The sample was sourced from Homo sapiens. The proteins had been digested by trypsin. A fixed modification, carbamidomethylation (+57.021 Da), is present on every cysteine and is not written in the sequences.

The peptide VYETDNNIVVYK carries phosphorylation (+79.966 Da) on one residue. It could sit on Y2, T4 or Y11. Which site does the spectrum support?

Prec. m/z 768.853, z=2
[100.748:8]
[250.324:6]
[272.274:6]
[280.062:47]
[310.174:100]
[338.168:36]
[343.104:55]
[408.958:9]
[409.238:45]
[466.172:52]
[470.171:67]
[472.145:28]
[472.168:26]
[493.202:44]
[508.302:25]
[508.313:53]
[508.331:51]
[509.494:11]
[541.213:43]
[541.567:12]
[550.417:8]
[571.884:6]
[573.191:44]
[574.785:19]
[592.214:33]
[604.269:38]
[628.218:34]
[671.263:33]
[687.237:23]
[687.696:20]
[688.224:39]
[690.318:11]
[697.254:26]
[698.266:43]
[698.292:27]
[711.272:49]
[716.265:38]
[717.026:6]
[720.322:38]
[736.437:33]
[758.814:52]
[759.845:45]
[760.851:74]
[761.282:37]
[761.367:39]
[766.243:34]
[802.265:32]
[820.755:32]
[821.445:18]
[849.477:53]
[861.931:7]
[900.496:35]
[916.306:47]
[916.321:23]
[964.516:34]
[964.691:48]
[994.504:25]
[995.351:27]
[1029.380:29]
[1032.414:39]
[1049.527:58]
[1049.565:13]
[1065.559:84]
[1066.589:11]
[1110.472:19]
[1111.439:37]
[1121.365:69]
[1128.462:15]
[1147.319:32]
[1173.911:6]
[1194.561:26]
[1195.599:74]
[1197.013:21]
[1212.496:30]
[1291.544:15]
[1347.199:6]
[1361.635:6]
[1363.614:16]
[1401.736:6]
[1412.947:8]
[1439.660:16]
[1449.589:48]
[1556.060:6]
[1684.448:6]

Position of the modification: Y2. Written out: VY(ph)ETDNNIVVYK. There is a fit between b2 at 343.104, b3 at 472.145 and y9 at 1065.559 and Y2, and none between b2 at 343.104, b3 at 472.145 and y9 at 1065.559 and T4. y2 at 310.174, b2 at 343.104 and y9 at 1065.559 will fit Y2 but will not fit Y11.

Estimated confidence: very likely
Marked peaks: 310.174 y2 | 343.104 b2 | 409.238 y3 | 472.145 b3 | 508.313 y4 | 573.191 b4 | 688.224 b5 | 759.845 parent-18(2+) | 802.265 b6 | 849.477 y7 | 916.306 b7 | 964.516 y8 | 1029.380 b8 | 1065.559 y9 | 1110.472 b9-18 | 1111.439 b9-17 | 1128.462 b9